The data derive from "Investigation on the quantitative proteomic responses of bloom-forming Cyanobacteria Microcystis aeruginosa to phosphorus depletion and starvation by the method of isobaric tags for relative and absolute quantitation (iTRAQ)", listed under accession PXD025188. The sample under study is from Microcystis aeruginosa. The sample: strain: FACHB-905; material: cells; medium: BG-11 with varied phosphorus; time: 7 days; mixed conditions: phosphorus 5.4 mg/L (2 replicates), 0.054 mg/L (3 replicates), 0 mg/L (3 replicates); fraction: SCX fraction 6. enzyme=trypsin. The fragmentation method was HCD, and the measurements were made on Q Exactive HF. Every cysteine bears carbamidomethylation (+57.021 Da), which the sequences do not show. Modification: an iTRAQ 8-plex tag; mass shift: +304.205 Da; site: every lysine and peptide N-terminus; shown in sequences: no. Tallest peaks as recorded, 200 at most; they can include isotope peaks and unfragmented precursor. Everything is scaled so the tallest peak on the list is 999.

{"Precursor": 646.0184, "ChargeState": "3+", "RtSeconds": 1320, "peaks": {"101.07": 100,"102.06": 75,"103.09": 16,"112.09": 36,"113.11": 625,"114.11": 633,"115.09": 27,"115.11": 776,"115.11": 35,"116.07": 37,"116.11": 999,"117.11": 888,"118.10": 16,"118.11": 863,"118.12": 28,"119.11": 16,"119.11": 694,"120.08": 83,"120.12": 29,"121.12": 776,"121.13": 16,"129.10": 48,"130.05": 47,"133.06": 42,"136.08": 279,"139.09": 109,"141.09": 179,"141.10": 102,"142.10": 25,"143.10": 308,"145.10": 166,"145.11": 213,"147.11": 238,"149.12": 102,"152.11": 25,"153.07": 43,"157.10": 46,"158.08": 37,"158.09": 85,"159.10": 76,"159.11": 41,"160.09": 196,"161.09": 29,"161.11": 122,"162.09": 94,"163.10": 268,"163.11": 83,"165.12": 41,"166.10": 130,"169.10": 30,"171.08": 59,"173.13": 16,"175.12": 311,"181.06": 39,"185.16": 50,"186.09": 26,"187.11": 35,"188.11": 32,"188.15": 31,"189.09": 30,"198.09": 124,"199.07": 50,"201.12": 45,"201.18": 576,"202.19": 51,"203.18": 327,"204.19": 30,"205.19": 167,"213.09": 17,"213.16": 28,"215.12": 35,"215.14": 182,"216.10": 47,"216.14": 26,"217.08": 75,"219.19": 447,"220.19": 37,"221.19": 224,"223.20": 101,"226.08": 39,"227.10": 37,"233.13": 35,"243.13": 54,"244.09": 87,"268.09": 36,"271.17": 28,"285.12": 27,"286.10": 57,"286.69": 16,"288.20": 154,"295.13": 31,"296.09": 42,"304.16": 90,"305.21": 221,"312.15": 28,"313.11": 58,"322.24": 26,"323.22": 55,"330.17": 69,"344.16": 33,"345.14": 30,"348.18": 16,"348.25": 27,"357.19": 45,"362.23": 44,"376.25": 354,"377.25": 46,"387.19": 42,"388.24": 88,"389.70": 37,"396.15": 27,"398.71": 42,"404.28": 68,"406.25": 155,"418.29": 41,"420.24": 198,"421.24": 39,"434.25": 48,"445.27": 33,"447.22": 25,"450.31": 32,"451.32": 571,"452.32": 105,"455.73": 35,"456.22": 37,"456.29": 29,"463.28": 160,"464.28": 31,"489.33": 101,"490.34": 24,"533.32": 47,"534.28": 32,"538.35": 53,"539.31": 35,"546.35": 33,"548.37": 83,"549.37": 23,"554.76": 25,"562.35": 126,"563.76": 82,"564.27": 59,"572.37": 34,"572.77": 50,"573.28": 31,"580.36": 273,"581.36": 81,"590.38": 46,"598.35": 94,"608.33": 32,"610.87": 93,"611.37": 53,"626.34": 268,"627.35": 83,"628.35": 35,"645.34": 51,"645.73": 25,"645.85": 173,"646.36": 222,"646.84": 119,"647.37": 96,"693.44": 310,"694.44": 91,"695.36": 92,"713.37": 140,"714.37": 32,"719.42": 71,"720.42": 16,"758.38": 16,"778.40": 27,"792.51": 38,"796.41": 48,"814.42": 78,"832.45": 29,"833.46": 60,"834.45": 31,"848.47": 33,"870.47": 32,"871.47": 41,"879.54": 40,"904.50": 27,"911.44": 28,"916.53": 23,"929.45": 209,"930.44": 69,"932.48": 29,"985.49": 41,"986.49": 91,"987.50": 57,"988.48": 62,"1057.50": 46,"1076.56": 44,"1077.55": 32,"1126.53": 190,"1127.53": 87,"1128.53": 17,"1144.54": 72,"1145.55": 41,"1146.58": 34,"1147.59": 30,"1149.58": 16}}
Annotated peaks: 451.32 -> y1; 580.36 -> y2; 693.44 -> y3; 792.51 -> y4; 879.54 -> y5; 406.25 -> b1; 463.28 -> b2; 626.34 -> b3; 713.37 -> b4; 814.42 -> b5; 929.45 -> b6; 1057.50 -> b7; 1144.54 -> b8; 562.35 -> y2-H2O; 388.24 -> y4-NH3++; 445.27 -> b2-H2O; 608.33 -> b3-H2O; 695.36 -> b4-H2O; 796.41 -> b5-H2O; 911.44 -> b6-H2O; 1126.53 -> b8-H2O; 598.35 -> a3; 345.14 -> internal TDQ; 101.07 -> Q immonium; 102.06 -> E immonium; 136.08 -> Y immonium; 305.21 -> cleaved tag; 113.11 -> reporter; 114.11 -> reporter; 115.11 -> reporter; 115.11 -> reporter; 116.11 -> reporter; 117.11 -> reporter; 118.10 -> reporter; 118.11 -> reporter; 118.12 -> reporter; 119.11 -> reporter; 119.11 -> reporter; 120.12 -> reporter; 121.12 -> reporter; 452.32 -> y1 isotope; 464.28 -> b2 isotope; 581.36 -> y2 isotope; 627.35 -> b3 isotope; 628.35 -> b3 2nd isotope; 694.44 -> y3 isotope; 714.37 -> b4 isotope; 930.44 -> b6 isotope; 1127.53 -> b8-H2O isotope; 1128.53 -> b8-H2O 2nd isotope; 1145.55 -> b8 isotope
Leading candidate: TGYSTDQSVLEK, high
Modifications: only the fixed ones
Molecular formula: C70[13C]14H138N20[15N]2O29
Theoretical neutral mass: 1935.0410 Da
Precursor mass error: -4.0 ppm
Bonds covered: 11 of 11
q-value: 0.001
Protein's organism: Microcystis aeruginosa
Order taken from the database: none